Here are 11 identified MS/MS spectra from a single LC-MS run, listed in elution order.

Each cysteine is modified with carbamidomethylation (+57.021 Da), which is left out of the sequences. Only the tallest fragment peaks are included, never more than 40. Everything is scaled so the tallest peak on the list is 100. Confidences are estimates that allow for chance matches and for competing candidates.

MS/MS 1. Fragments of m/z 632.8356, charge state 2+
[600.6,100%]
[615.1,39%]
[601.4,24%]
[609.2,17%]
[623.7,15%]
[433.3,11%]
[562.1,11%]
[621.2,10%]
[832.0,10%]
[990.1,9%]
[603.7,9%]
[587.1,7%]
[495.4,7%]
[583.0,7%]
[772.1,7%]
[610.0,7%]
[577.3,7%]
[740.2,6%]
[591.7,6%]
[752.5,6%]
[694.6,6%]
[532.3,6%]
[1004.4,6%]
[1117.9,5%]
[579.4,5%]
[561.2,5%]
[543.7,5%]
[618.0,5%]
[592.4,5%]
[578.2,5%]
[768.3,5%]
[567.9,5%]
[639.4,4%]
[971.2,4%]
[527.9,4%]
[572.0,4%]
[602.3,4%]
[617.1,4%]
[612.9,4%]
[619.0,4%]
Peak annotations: 433.3 y4+, 562.1 y5+ +E, 1004.4 y9+, 587.1 b5-NH3+, 623.7 precursor-H2O++
Candidates: {"M(ox)LSKQVESAQK": "very high, 98%"}
Molecular formula: C52H93N15O19S
Share of listed intensity explained: 12%
Species: Trichococcus patagoniensis
Stretches of unproven order: M1-L2, S3-V6, S8-K11

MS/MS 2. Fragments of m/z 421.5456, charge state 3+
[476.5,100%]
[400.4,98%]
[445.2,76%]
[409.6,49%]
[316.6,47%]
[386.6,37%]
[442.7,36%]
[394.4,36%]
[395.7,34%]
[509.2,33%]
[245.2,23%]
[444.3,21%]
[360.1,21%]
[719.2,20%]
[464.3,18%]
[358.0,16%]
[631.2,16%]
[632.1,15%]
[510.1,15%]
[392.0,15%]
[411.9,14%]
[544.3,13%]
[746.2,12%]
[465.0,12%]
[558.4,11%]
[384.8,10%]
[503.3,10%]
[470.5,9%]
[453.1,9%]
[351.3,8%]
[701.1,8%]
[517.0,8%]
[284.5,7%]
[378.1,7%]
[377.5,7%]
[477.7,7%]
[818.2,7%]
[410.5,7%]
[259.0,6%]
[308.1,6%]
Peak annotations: 358.0 y3+ +PNK, 445.2 y4+ +S, 544.3 y5+ +V, 631.2 y6+ +S, 746.2 y7+ +D, 558.4 y10++ +NRV, 517.0 b4+, 259.0 b4++, 719.2 b6+ +DS, 360.1 b6++, 818.2 b7+ +V, 409.6 b7++, 453.1 b8++ +S, 351.3 b6-H2O++, 316.6 b5++ or y6++
Candidates: {"M(ox)NRVDSVSPNK": "very high, 99%"}
Molecular formula: C50H87N17O19S
Share of listed intensity explained: 35%
Species: Trichococcus patagoniensis
Stretches of unproven order: N2-V4, P9-K11

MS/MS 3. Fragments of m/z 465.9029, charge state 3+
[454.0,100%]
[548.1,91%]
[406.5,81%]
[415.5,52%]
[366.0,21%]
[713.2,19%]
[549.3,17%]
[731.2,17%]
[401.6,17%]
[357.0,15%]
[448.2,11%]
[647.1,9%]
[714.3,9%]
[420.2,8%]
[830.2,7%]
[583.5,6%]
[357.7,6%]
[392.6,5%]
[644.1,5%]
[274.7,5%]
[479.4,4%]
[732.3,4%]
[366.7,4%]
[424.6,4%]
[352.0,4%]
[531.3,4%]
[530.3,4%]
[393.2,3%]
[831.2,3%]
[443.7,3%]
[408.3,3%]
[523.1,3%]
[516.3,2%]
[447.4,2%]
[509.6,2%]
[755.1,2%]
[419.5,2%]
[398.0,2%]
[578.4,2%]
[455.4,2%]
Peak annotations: 420.2 y4+, 548.1 y5+ +Q, 647.1 y6+ +V, 509.6 y9++ +RQS, 424.6 b7++, 644.1 b5-H2O+, 731.2 b6-H2O+, 366.0 b6-H2O++, 415.5 b7-H2O++, 732.3 b6-H2O+ isotope
Candidates: {"ETFRQSVQSEGK": "high, 90%"}
Molecular formula: C58H94N18O22
Share of listed intensity explained: 38%
Species: Trichococcus patagoniensis
Stretches of unproven order: E1-F3, R4-S6, S9-K12

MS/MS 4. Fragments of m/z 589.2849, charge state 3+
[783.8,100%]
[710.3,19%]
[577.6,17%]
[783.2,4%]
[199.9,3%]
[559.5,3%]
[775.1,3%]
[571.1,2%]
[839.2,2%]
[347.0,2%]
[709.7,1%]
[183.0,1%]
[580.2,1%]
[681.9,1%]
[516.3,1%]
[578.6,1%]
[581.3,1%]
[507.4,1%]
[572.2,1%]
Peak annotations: 710.3 y14++, 783.8 y15++ +F, 199.9 b2+ +AQ, 775.1 y15-H2O++
Candidates: {"AQFGNSFHAAM(ox)GAEAIK": "high, 90%"}
Molecular formula: C77H116N22O24S
Share of listed intensity explained: 76%
Species: Trichococcus patagoniensis
Stretches of unproven order: A1-Q2, G4-K17

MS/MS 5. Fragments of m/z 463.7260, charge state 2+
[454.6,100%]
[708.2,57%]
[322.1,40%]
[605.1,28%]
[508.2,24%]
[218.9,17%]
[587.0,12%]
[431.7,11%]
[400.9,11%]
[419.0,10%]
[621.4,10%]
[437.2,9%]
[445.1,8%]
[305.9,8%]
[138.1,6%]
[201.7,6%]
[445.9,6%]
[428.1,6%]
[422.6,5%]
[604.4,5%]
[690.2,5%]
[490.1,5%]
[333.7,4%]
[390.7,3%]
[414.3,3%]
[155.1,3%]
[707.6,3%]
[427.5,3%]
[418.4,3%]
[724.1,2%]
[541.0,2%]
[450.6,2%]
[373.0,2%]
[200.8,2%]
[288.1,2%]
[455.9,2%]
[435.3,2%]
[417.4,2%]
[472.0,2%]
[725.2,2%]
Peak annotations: 322.1 y2+ +FR, 437.2 y3+ +D, 508.2 y4+ +A, 621.4 y5+ +L, 708.2 y6+ +S, 428.1 y7++ +M(ox), 218.9 b2+ +AM(ox), 305.9 b3+ +S, 419.0 b4+ +L, 605.1 b6+ +AD, 690.2 y6-H2O+, 200.8 b2-H2O+, 288.1 b3-H2O+, 400.9 b4-H2O+, 472.0 b5-H2O+, 587.0 b6-H2O+, 454.6 precursor-H2O++
Candidates: {"AM(ox)SLADFR": "very high, 99%"}
Molecular formula: C39H63N11O13S
Share of listed intensity explained: 79%
Species: Trichococcus patagoniensis
Stretches of unproven order: F7-R8

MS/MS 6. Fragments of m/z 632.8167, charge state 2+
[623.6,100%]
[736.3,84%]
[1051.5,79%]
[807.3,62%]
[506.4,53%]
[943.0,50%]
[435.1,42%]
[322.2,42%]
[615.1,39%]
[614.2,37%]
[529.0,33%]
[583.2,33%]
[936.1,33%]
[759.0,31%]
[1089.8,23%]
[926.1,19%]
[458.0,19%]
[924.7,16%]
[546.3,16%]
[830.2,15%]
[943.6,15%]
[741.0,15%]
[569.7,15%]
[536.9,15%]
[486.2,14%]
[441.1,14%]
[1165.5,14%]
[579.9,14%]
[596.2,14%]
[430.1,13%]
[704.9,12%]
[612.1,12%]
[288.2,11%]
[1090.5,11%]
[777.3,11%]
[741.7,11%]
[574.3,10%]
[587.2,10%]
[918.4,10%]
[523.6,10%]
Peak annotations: 322.2 y2+ +FR, 435.1 y3+ +I, 506.4 y4+ +A, 736.3 y6+ +TE, 807.3 y7+ +A, 936.1 y8+ +E, 1051.5 y9+ +D, 1165.5 y10+ +N, 583.2 y10++, 458.0 b4+, 529.0 b5+ +A, 759.0 b7+ +TE, 830.2 b8+ +A, 1090.5 b10+ +IF, 918.4 y8-H2O+, 574.3 y10-H2O++, 441.1 b4-NH3+, 612.1 b6-H2O+, 430.1 a4+, 623.6 precursor-H2O++
Candidates: {"VNDEATEAIFR": "very high, 99%"}
Molecular formula: C54H85N15O20
Share of listed intensity explained: 66%
Species: Trichococcus patagoniensis
Stretches of unproven order: T6-E7

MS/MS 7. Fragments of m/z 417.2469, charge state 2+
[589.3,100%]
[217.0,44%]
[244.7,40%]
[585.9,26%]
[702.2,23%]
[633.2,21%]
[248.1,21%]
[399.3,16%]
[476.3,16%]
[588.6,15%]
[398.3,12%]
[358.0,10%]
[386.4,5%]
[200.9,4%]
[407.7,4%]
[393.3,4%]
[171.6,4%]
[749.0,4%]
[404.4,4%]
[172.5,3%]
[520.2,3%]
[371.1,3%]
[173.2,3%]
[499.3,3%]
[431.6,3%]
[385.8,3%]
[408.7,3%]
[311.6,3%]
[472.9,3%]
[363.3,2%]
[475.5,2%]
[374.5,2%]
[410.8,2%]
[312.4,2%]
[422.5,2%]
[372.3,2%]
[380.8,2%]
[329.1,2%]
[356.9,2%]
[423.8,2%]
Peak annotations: 248.1 y2+ +TK, 476.3 y4+ +ID, 589.3 y5+ +L, 702.2 y6+ +L, 244.7 b2+ +ML, 358.0 b3+ +L, 217.0 a2+
Candidates: {"MLLIDTK": "very high, 98%"}
Molecular formula: C37H68N8O11S
Share of listed intensity explained: 60%
Species: Trichococcus patagoniensis
Stretches of unproven order: I4-D5, T6-K7

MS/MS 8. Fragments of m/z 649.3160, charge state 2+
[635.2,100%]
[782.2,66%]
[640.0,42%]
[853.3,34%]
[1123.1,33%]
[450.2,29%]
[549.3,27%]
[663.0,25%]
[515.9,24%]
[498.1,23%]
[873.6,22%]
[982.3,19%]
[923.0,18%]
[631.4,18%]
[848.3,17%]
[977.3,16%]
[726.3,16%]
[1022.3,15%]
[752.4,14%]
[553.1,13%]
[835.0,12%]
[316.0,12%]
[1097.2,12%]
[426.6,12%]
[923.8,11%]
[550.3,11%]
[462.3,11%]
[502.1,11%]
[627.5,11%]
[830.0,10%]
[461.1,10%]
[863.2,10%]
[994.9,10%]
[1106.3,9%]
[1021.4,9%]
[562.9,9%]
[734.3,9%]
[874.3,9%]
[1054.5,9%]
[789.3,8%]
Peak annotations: 450.2 y3+ +FQR, 635.2 y5+ +GQ, 782.2 y6+ +F, 853.3 y7+ +A, 982.3 y8+ +E, 1097.2 y9+ +D, 549.3 y9++, 316.0 b3+ +SLD, 663.0 b6+ +EAF, 848.3 b8+ +GQ, 1123.1 b10+ +FQ, 498.1 b5-H2O+, 977.3 b9-H2O+, 1106.3 b10-NH3+, 640.0 precursor-H2O++
Candidates: {"SLDEAFGQFQR": "very high, 99%"}
Molecular formula: C57H84N16O19
Share of listed intensity explained: 60%
Species: Trichococcus patagoniensis
Stretches of unproven order: S1-L2, G7-Q8, F9-Q10

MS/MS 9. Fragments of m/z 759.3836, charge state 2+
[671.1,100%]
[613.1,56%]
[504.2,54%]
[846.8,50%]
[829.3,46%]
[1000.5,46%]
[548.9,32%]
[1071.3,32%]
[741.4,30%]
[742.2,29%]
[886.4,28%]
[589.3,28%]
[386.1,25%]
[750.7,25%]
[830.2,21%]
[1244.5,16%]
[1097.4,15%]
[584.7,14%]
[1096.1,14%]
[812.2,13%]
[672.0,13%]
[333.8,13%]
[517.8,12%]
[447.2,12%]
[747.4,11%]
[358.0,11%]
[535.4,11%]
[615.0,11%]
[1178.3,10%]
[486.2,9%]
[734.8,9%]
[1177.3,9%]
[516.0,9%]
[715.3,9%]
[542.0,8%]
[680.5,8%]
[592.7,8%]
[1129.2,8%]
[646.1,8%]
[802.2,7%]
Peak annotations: 671.1 y6+, 829.3 y8+ +SA, 886.4 y9+ +G, 1000.5 y10+ +N, 1071.3 y11+ +A, 592.7 y12++ +L, 447.2 b3+ +WFL, 1129.2 b11+, 1244.5 b12+ +D, 812.2 y8-NH3+, 615.0 b5-NH3+, 672.0 y6+ isotope, 830.2 y8+ isotope
Candidates: {"WFLANGSAPGQDVR": "very high, 99%"}
Molecular formula: C68H100N20O20
Share of listed intensity explained: 41%
Species: Trichococcus patagoniensis
Stretches of unproven order: W1-F2, S7-A8, P9-Q11, V13-R14

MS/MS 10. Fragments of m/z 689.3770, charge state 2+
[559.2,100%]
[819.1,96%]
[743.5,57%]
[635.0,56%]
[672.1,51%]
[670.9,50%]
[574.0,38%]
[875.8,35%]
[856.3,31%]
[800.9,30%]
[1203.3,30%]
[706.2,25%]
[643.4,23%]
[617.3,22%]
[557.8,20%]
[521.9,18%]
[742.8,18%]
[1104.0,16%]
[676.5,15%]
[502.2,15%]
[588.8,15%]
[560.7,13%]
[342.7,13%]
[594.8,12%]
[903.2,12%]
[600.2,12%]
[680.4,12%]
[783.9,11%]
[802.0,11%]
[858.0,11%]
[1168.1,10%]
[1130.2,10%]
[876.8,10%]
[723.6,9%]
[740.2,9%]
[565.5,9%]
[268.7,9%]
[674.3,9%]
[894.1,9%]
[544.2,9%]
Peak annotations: 502.2 y4+, 559.2 y5+ +G, 672.1 y6+ +L, 743.5 y7+ +A, 856.3 y8+ +I, 574.0 y10++ +QY, 521.9 b4+, 635.0 b5+ +I, 706.2 b6+ +A, 819.1 b7+ +L, 1203.3 b11+, 680.4 precursor-H2O++
Candidates: {"TEQYIALGDLVR": "very high, 99%"}
Molecular formula: C61H100N16O20
Share of listed intensity explained: 55%
Species: Trichococcus patagoniensis
Stretches of unproven order: T1-E2, Q3-Y4, D9-V11

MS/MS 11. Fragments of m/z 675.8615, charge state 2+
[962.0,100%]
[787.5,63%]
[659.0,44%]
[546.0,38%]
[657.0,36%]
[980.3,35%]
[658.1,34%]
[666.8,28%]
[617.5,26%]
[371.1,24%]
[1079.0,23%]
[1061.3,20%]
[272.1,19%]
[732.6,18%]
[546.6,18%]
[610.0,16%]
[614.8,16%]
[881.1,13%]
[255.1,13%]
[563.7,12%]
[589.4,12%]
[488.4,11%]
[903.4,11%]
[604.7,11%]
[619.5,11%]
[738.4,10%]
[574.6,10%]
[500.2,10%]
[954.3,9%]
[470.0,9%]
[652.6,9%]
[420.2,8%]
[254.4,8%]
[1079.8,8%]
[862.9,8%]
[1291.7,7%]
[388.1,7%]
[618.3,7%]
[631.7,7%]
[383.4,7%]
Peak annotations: 272.1 y2+ +PR, 371.1 y3+ +V, 470.0 y4+ +V, 617.5 y5+ +F, 787.5 y7+ +LG, 546.6 y10++ +TGF, 881.1 b8+, 980.3 b9+ +V, 255.1 y2-NH3+, 546.0 b5-H2O+, 659.0 b6-H2O+, 1061.3 b10-H2O+, 666.8 precursor-H2O++, 618.3 y5+ isotope
Candidates: {"EETGFLGFVVPR": "very high, 99%"}
Molecular formula: C63H95N15O18
Share of listed intensity explained: 46%
Species: Trichococcus patagoniensis
Stretches of unproven order: T3-F5, L6-G7, P11-R12

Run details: The origin of the sample is Trichococcus patagoniensis. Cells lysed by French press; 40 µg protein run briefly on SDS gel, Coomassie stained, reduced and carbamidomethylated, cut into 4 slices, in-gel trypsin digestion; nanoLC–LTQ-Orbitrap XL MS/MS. The sample: strain: DSM 18806T; material: cells; treatment: growth at 0 °C; extract: French press lysate, in-gel tryptic digest; fraction: gel slice a. The sample was digested using trypsin. MS2 fragmentation method: CID. Fragment tolerance: 0.5 m/z.